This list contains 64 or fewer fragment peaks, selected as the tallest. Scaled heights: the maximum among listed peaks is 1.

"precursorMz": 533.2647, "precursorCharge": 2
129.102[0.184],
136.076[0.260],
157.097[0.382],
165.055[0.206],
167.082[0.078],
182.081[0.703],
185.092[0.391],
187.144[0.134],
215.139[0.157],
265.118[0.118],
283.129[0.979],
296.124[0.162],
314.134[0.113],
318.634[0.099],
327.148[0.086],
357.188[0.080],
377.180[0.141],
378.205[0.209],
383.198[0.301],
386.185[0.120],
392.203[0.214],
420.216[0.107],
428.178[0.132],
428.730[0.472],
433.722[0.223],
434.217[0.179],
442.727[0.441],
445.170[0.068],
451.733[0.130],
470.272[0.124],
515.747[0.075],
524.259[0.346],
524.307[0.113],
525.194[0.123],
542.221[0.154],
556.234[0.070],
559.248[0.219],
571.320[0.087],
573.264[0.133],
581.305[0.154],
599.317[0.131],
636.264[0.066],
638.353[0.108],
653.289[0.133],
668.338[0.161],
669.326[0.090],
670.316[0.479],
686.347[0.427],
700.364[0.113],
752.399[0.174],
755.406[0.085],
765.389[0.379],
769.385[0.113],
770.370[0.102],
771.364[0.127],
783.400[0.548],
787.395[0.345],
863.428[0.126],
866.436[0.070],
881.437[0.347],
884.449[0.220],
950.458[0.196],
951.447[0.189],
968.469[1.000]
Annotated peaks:
m/z 182.081: y1 +Y
m/z 283.129: y2 +T
m/z 524.307: y4 +KL
m/z 638.353: y5 +N
m/z 752.399: y6 +N
m/z 881.437: y7 +E
m/z 968.469: y8 +S
m/z 185.092: b2 +PS
m/z 314.134: b3 +E
m/z 428.178: b4 +N
m/z 542.221: b5 +N
m/z 670.316: b6 +K
m/z 783.400: b7 +L
m/z 392.203: b7 2+
m/z 884.449: b8 +T
m/z 442.727: b8 2+
m/z 265.118: y2-H2O
m/z 378.205: y3-H2O
m/z 863.428: y7-H2O
m/z 950.458: y8-H2O
m/z 951.447: y8-NH3
m/z 167.082: b2-H2O
m/z 296.124: b3-H2O
m/z 525.194: b5-NH3
m/z 653.289: b6-NH3
m/z 327.148: b6-NH3 2+
m/z 765.389: b7-H2O
m/z 383.198: b7-H2O 2+
m/z 866.436: b8-H2O
m/z 433.722: b8-H2O 2+
m/z 434.217: b8-NH3 2+
m/z 157.097: a2
m/z 755.406: a7
m/z 524.259: precursor-H2O 2+
m/z 187.144: int(LT-CO)
m/z 215.139: int(LT)
m/z 357.188: int(NNK)
m/z 445.170: int(SENN)
m/z 470.272: int(NNKL)
m/z 136.076: immonium Y
Candidate sequences:
  PSENNKLTY	99%
Modified residues: none
Molecular formula: C46H72N12O17
Precursor error: +0.9 ppm
Intensity explained: 73%
Backbone bonds with an ion: 8 of 8
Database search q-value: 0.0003
Protein: Vesicle-associated membrane protein 7 (VAMP7, P51809)
Location: 37-45
Protein's organism: Homo sapiens

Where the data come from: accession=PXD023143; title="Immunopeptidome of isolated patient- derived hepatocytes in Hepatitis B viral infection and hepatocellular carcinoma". Source organism: Homo sapiens. Recorded for this sample: extract: HLA-I bound peptides (immunoprecipitation). The peptides under study were measured in the absence of a protease digestion step. Instrument = Orbitrap Fusion Lumos; fragmentation = HCD.